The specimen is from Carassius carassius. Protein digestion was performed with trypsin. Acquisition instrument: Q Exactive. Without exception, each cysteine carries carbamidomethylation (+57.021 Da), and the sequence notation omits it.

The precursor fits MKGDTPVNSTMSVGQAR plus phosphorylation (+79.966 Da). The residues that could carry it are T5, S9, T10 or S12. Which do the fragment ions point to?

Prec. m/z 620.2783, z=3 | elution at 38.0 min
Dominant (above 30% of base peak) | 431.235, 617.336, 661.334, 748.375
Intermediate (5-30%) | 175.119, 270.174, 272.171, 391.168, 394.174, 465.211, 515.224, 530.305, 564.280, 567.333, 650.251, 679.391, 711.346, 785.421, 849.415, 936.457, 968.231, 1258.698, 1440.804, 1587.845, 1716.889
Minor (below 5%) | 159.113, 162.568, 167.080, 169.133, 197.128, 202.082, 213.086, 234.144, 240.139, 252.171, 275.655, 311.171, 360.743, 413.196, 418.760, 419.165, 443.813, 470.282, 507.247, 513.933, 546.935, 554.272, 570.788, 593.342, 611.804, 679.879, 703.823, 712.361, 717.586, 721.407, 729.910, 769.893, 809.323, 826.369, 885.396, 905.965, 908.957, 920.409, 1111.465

T5, not S9, is consistent with b7 at 809.323 and y9 at 936.457. T5, not T10, is consistent with b7 at 809.323, y8 at 849.415 and y9 at 936.457. Supporting ion data: y6 at 617.336, y7 at 748.375 and y8 at 849.415. Fit: T5, not S12. The modification resides on T5; written in full, MKGDT(+79.97)PVNSTMSVGQAR.

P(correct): 99%
Fragment ions:
ion	m/z
y1 +R	175.12
y4 +GQA	431.24
y5 +V	530.31
y6 +S	617.34
y7 +M	748.38
y8 +T	849.42
y9 +S	936.46
b7	809.32
b5-H3PO4	515.22
b7-H3PO4	711.35
b8-H3PO4++	413.20
int(PV-CO)	169.13
int(PV)	197.13
int(NS)	202.08
int(PVN)	311.17